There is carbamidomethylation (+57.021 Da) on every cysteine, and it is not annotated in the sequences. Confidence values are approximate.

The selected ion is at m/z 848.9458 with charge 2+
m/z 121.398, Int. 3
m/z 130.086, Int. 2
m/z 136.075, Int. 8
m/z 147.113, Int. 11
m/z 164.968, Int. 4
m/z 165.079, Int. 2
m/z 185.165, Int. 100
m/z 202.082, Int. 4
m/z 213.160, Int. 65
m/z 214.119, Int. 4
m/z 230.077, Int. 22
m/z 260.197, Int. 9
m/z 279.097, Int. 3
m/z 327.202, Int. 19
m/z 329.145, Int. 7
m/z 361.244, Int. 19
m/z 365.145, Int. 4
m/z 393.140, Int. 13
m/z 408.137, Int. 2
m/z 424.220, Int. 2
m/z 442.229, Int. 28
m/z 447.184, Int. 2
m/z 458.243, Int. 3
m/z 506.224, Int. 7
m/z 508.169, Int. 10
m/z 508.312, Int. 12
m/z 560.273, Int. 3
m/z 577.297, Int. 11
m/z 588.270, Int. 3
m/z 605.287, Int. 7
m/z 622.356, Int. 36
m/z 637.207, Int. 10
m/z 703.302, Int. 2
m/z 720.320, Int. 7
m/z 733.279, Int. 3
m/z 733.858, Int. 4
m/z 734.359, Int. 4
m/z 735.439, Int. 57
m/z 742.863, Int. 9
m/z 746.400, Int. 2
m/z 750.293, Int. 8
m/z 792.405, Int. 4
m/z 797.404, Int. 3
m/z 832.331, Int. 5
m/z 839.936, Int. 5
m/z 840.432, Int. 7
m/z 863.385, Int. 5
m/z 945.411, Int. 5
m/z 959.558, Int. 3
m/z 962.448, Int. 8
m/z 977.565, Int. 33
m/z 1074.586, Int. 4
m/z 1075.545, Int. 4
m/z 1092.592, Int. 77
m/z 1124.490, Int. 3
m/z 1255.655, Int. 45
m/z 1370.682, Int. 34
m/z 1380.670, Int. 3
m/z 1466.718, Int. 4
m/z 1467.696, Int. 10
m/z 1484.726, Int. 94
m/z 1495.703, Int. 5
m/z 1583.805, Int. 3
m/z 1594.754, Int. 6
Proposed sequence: LVNDYDEIINFTLK
Estimated confidence: 99%
Molecular formula: C78H121N17O25
Calculated mass: 1695.8720 Da
Explained intensity: 91%
Bonds covered: 12 of 13
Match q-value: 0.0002
Neutral mass: 1695.877 Da
Stretches of unproven order: E7-I8
Annotated peaks:
| m/z | ion |
|---|---|
| 130.086 | y1-NH3 |
| 136.075 | Y immonium |
| 147.113 | y1 |
| 185.165 | a2 |
| 202.082 | int ND-CO |
| 213.160 | b2 |
| 214.119 | int VN |
| 230.077 | int ND |
| 260.197 | y2 |
| 279.097 | int DY |
| 327.202 | b3 |
| 329.145 | int VND |
| 361.244 | y3 |
| 393.140 | int NDY |
| 408.137 | int YDE |
| 424.220 | b4-H2O |
| 442.229 | b4 |
| 508.169 | int NDYD |
| 508.312 | y4 |
| 577.297 | a5 |
| 588.270 | b5-NH3 |
| 605.287 | b5 |
| 622.356 | y5 |
| 720.320 | b6 |
| 733.858 | y12-H2O^2 |
| 734.359 | y12-NH3^2 |
| 735.439 | y6 |
| 742.863 | y12^2 |
| 792.405 | y13^2 |
| 832.331 | b7-NH3 |
| 839.936 | p-H2O^2 |
| 840.432 | p-NH3^2 |
| 945.411 | b8-NH3 |
| 959.558 | y8-H2O |
| 962.448 | b8 |
| 977.565 | y8 |
| 1074.586 | y9-H2O |
| 1092.592 | y9 |
| 1255.655 | y10 |
| 1370.682 | y11 |
| 1466.718 | y12-H2O |
| 1467.696 | y12-NH3 |
| 1484.726 | y12 |
| 1583.805 | y13 |

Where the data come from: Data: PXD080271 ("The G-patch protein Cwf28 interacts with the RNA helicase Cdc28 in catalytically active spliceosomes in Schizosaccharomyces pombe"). The origin of the sample is Schizosaccharomyces pombe. The study asks which proteins associate with the essential fission yeast G-patch protein Cwf28, to place it within the spliceosome. Native Cwf28-containing complexes were isolated by tandem affinity purification from a TAP-tagged strain and identified by LC-MS/MS. Two biological replicates were each measured in technical duplicate, with no control pulldown. Recorded for this sample: strain: h- cwf28-TAP::KanMX4; genotype: Cwf28 C-terminally TAP-tagged; material: tandem affinity purification eluate from cells; treatment: bait: Cwf28-TAP; medium: YE + 5S, 32 °C; extract: tandem affinity purification, tryptic digest. The protein sample was treated with trypsin for digestion. Acquisition details: instrument LTQ Orbitrap Elite, fragmentation HCD.